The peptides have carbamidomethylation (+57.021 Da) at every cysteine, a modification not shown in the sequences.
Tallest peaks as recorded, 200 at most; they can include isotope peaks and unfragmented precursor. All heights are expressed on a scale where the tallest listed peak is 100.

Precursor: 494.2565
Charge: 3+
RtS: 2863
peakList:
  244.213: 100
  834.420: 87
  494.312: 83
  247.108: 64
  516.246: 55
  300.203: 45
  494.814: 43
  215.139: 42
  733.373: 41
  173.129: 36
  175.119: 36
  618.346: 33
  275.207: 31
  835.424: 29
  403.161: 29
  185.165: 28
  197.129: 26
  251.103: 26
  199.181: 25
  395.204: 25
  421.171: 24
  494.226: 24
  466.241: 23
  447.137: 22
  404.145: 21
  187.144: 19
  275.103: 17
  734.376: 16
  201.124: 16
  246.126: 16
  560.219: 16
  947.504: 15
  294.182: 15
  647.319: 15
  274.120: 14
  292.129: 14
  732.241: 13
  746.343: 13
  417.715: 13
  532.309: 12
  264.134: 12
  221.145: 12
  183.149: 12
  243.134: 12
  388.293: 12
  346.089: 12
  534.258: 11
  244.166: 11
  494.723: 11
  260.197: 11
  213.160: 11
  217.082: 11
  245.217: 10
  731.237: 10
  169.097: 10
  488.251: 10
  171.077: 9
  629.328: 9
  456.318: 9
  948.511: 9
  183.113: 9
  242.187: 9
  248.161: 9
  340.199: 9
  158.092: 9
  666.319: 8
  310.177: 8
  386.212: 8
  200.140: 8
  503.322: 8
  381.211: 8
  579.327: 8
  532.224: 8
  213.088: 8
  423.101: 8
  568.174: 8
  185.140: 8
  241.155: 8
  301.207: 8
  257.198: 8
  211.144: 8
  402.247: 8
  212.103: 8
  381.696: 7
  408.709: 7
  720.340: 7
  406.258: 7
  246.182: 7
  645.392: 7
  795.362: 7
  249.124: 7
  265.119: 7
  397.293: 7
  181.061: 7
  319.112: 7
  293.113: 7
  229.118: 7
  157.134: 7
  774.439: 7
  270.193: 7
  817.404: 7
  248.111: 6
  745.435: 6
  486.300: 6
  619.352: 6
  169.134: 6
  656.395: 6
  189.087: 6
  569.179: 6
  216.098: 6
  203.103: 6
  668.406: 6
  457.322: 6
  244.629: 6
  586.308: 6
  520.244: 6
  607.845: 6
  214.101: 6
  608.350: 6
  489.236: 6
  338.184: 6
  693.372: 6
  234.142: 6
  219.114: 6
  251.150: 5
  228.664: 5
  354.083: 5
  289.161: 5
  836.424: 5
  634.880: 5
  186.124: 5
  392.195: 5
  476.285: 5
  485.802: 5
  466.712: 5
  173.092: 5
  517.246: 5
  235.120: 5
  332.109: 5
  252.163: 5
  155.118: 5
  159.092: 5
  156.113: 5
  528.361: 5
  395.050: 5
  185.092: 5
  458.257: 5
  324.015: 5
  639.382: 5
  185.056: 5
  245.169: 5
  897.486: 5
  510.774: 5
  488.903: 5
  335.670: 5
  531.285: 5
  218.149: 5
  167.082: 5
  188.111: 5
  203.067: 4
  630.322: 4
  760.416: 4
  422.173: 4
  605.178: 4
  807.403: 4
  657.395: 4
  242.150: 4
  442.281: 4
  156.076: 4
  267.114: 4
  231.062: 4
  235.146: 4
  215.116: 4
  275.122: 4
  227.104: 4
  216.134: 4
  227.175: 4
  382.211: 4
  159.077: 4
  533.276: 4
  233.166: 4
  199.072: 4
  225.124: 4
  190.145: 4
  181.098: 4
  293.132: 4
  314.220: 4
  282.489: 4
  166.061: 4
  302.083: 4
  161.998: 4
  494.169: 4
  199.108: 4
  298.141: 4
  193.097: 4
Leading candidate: QYEIITDDDIKK (99%)
PTMs: none; Monoisotopic mass: 1479.7457 Da; Precursor error: +1.3 ppm; Explained intensity: 27%; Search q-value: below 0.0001; Order not fixed by the main ion series: Q1-Y2
Fragment annotation: 252.16 is y4++ | 257.20 is y2-H2O+ | 264.13 is a2+ | 274.12 is b2-H2O+ | 275.10 is b2-NH3+ | 275.12 is b2-H2O+ isotope | 275.21 is y2+ | 292.13 is b2+ | 293.13 is b2+ isotope | 332.11 is TDD internal | 346.09 is DDD internal | 388.29 is y3+ | 403.16 is b3-H2O+ | 404.15 is b3-NH3+ | 408.71 is y7-H2O++ | 417.72 is y7++ | 421.17 is b3+ | 422.17 is b3+ isotope | 447.14 is TDDD internal | 488.25 is parent-H2O+++ | 503.32 is y4+ | 516.25 is b4-H2O+ | 517.25 is b4-H2O+ isotope | 534.26 is b4+ | 586.31 is y10-H2O++ | 618.35 is y5+ | 619.35 is y5+ isotope | 629.33 is b5-H2O+ | 733.37 is y6+ | 734.38 is y6+ isotope | 834.42 is y7+ | 835.42 is y7+ isotope | 836.42 is y7+ 2nd isotope | 947.50 is y8+ | 948.51 is y8+ isotope

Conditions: In terms of species, the sample is from Entamoeba histolytica HM-1:IMSS. Recorded for this sample: strain: HM-1:IMSS; material: trophozoites; genotype: HA-EhRacM overexpression; treatment: DSP crosslinking; medium: BIS medium; extract: anti-HA co-immunoprecipitation eluate. The protease here was trypsin. The peptides were measured on Orbitrap Fusion Lumos.